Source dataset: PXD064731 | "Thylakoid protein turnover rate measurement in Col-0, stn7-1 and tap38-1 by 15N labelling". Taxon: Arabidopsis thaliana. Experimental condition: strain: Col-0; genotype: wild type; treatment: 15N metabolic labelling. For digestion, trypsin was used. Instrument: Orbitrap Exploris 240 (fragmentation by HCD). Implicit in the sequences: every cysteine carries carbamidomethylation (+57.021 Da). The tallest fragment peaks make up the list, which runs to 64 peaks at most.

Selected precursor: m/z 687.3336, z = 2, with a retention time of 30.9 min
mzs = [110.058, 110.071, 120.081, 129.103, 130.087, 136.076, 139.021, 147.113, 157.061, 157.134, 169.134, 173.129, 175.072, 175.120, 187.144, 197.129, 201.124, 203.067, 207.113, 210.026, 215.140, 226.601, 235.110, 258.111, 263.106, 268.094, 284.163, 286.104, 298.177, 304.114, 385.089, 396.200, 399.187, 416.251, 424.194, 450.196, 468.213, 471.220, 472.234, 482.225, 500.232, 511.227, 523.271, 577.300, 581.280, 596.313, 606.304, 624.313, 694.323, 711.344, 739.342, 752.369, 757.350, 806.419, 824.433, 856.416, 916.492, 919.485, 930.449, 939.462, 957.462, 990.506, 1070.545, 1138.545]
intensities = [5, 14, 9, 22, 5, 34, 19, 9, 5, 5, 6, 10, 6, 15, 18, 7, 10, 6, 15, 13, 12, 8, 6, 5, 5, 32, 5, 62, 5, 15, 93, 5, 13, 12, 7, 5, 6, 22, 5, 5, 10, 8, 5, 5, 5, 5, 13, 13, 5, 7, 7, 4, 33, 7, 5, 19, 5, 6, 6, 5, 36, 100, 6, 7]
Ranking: {"DSTITVGTQHSLD": 0.99}
Mods: none
Elemental formula: C56H92N16O24
Monoisotopic mass: 1372.6470 Da
Cleavages seen: 6 of 12
Neutral mass: 1372.653 Da
Order taken from the database: D1-S2, G7-Q9, H10-D13
Peak annotations:
110.071 immonium H
175.072 a2
203.067 b2
286.104 b3-H2O
304.114 b3
399.187 b4-H2O
424.194 GTQH internal
471.220 y4
500.232 b5-H2O
577.300 y11-H2O(2+)
739.342 y7-H2O
757.350 y7
856.416 y8
939.462 y9-H2O
957.462 y9
1070.545 y10